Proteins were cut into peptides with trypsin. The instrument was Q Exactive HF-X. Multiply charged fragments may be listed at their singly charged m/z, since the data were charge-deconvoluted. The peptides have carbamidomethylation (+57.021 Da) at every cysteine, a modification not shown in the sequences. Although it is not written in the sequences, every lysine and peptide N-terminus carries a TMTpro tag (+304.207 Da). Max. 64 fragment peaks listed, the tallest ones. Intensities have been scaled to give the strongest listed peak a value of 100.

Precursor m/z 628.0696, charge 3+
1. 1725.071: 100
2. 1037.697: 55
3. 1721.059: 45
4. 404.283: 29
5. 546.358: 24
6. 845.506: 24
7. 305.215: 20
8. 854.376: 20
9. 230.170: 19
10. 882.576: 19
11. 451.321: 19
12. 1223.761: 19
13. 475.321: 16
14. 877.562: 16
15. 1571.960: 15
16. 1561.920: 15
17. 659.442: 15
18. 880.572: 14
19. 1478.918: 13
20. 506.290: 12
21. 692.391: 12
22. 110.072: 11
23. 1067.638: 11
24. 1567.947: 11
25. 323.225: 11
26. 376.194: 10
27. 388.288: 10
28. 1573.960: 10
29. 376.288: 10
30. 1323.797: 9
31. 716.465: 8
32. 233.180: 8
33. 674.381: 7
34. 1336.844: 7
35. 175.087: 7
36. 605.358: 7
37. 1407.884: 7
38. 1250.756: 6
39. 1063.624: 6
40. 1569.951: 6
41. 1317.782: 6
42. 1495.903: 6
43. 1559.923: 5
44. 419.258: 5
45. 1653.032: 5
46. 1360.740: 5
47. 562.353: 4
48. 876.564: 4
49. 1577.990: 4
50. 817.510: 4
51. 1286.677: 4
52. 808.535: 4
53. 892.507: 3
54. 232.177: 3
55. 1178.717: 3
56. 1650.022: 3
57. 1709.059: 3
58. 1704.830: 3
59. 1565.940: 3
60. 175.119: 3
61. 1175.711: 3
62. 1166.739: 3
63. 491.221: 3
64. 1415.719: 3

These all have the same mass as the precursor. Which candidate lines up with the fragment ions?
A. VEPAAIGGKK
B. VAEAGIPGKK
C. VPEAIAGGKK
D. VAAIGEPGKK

Best fit: D
Per candidate, the matched b and y ions number 3 for A, 7 for B, 3 for C and 13 for D.

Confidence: 99%
Peak annotations:
305.215	cleaved tag
376.288	a1
404.283	b1
451.321	y1
475.321	b2
546.358	b3
659.442	b4
716.465	b5
817.510	a6
845.506	b6
1037.697	y4
1166.739	y5
1223.761	y6
1336.844	y7
1407.884	y8
1478.918	y9